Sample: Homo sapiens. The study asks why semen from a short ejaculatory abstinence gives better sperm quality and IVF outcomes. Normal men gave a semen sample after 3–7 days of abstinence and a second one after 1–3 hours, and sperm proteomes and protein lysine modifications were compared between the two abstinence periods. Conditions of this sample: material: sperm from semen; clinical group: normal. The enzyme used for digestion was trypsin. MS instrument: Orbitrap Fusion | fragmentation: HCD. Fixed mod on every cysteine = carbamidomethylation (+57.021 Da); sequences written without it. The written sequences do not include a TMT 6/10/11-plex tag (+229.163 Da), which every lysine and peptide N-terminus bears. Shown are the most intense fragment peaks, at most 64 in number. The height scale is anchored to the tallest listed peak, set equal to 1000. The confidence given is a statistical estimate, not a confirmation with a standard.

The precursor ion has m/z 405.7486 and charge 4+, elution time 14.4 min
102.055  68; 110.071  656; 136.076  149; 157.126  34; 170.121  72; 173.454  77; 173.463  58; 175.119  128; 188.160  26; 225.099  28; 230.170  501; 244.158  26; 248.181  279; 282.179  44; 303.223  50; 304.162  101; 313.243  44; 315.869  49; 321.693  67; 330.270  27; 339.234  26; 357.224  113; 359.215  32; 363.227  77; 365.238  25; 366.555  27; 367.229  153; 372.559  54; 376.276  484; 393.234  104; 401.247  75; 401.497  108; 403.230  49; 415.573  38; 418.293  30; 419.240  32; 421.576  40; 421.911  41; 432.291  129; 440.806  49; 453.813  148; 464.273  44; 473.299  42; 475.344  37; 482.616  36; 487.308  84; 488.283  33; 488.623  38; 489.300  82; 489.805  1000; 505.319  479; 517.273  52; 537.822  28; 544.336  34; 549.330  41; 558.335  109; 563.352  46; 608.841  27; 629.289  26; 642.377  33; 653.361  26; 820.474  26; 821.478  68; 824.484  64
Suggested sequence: YLKDHEK
How sure: 60%
Not ruled out: YKLDHEK, 35%
The fragments do not clearly separate these candidates.
Observed mass: 1618.965 Da
Peak identities, assuming the first: immonium E 102.055, immonium H 110.071, immonium Y 136.076, whole tag 230.170, y2-H2O^2+ 244.158, y3^2+ 321.693, a1 365.238, b5^3+ 372.559, y1 376.276, b1 393.234, parent-H2O^4+ 401.247, parent-H2O^4+ isotope 401.497, b6^3+ 415.573, b3^2+ 432.291, y2-H2O 487.308, b4^2+ 489.805, y2 505.319, b5-H2O^2+ 549.330, b5^2+ 558.335, y3 642.377